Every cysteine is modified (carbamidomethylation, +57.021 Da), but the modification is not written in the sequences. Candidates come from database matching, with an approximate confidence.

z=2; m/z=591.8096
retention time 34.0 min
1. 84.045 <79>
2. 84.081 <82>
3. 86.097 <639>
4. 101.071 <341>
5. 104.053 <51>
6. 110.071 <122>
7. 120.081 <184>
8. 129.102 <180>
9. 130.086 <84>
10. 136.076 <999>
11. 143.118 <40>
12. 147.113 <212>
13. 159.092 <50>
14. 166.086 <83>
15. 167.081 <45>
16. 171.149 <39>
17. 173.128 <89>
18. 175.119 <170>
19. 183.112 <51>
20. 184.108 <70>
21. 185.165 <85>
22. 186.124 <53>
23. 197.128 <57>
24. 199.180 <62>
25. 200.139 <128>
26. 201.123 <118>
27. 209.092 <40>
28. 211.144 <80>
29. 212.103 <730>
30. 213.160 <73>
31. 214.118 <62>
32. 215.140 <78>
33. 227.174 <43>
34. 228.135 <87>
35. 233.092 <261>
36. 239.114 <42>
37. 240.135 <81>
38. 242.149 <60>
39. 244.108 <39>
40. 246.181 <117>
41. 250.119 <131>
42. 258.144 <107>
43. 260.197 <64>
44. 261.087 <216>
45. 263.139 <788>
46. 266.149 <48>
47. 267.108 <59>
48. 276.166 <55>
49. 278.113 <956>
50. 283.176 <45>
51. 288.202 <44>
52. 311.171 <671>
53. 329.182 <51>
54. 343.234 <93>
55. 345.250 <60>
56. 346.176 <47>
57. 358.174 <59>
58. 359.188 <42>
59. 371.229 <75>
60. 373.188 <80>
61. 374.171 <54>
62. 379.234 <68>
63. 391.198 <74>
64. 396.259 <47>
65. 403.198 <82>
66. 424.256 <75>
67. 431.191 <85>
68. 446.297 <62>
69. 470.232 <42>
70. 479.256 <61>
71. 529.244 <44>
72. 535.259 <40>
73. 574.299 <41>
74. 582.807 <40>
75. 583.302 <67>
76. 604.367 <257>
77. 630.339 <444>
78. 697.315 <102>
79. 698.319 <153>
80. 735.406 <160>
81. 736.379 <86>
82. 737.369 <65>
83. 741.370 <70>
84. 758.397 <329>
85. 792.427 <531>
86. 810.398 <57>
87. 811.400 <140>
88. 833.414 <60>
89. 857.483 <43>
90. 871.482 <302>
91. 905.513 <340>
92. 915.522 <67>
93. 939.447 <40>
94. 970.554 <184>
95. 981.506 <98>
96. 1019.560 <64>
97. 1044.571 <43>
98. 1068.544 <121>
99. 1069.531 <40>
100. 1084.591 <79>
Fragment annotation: {"imm. K-NH3": 84.081, "imm. L/I": 86.097, "imm. M": 104.053, "y1-H2O": 129.102, "y1-NH3": 130.086, "imm. Y": 136.076, "y1": 147.113, "y2": 246.181, "a2": 250.119, "b2-NH3": 261.087, "b2": 278.113, "y3": 345.250, "b3-H2O": 373.188, "b3-NH3": 374.171, "b3": 391.198, "b4-NH3": 431.191, "y4": 446.297, "precursor-H2O++": 582.807, "precursor-NH3++": 583.302, "y6": 604.367, "y7": 735.406, "y8": 792.427, "y9": 905.513, "y10": 1019.560}
Proposed sequence: YNLGMGTTVVK (0.90)
Modifications: none
Monoisotopic mass: 1181.6114 Da
Error: -5.7 ppm
Matched intensity: 39%
Bond coverage: 9 of 10
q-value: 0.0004
Species: Psylliodes chrysocephalus
Neutral mass: 1181.605 Da
Residues the ladder does not order: G6-T7
Likely interfering peptide: ISGLIYEETR, charge 2, m/z 590.81; its peaks: y1 175.119, b2 201.123, b3 258.144, y2 276.166, b4 371.229, y5 697.315, y6 810.398

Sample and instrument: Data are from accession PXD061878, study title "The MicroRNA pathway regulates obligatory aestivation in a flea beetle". Species: Psylliodes chrysocephalus. Recorded for this sample: material: whole body, adult females (pool of 4). Enzyme: trypsin. MS/MS on Q Exactive, fragmentation by HCD.